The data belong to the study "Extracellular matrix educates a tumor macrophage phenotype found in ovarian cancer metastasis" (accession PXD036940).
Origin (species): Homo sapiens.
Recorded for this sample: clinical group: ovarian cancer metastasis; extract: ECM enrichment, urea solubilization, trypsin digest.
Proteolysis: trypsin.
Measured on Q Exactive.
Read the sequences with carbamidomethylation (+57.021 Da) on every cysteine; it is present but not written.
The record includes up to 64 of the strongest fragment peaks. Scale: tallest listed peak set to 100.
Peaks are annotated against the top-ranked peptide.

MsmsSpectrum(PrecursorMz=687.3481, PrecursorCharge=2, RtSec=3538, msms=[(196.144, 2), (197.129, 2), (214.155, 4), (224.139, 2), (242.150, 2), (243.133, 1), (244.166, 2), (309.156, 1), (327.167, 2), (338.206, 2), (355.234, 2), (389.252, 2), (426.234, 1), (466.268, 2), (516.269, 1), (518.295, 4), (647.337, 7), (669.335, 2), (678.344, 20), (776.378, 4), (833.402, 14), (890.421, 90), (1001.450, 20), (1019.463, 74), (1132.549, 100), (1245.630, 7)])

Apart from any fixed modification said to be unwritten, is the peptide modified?
No modifications to list.

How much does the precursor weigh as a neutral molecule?
1372.682 Da = 2 × (m/z − 1.00728).

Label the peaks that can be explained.
  214.155 a(2)
  224.139 b(2)-H2O
  242.150 b(2)
  243.133 internal LE
  338.206 b(3)-NH3
  355.234 b(3)
  389.252 y(3)
  466.268 b(4)-H2O
  518.295 y(4)
  647.337 y(5)
  678.344 precursor-H2O 2+
  776.378 y(6)
  833.402 y(7)
  890.421 y(8)
  1001.450 y(9)-H2O
  1019.463 y(9)
  1132.549 y(10)
  1245.630 y(11)

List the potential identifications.
QLLEGGEEETLR - 0.99

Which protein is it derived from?
Unconventional myosin-Ic (MYO1C, O00159), residues 242 to 253.

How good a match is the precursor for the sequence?
The mass error is -1.3 ppm, as the calculated m/z is 687.3490.

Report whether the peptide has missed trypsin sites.
No, none.